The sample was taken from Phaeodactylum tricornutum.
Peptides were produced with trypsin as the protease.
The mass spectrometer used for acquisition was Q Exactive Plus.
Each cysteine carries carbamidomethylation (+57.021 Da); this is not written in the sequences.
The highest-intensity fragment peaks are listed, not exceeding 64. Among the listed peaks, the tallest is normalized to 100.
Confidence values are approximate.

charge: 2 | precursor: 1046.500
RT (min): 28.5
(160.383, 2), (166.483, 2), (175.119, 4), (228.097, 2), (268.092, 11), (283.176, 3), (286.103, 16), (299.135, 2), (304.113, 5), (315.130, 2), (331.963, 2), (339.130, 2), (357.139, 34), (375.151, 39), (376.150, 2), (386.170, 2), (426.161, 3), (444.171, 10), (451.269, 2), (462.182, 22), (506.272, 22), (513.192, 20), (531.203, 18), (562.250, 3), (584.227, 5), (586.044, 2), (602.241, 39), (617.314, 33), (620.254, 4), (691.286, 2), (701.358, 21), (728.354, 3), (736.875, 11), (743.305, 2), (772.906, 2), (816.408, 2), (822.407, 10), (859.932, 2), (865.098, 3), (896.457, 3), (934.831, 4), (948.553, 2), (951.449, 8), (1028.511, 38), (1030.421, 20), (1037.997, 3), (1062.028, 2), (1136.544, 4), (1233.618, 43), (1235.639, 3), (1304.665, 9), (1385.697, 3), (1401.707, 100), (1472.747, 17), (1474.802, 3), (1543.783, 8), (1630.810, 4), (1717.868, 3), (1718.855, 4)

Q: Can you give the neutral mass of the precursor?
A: The calculation (m/z − 1.00728) × 2 returns 2090.985 Da.

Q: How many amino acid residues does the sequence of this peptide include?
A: Residue count: 21.

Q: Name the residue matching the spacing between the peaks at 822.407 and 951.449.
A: Between the peaks lies a gap of 129.042, matching glutamate (E), for which the residue mass is 129.043.

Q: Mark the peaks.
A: 175.119 (y_1), 506.272 (y_4), 822.407 (y_7), 951.449 (y_8), 1233.618 (y_11), 617.314 (y_11^2), 1304.665 (y_12), 1401.707 (y_13), 701.358 (y_13^2), 1472.747 (y_14), 736.875 (y_14^2), 1543.783 (y_15), 1630.810 (y_16), 304.113 (b_3), 375.151 (b_4), 462.182 (b_5), 620.254 (b_7), 691.286 (b_8), 286.103 (b_3-H2O), 357.139 (b_4-H2O), 444.171 (b_5-H2O), 531.203 (b_6-H2O), 602.241 (b_7-H2O), 1037.997 (prec-NH3^2), 283.176 (internal PGK)

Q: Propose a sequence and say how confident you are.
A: [+42.0106]-SSSASSAAPAPGKESTQPSFR
ID confidence: very high, 99%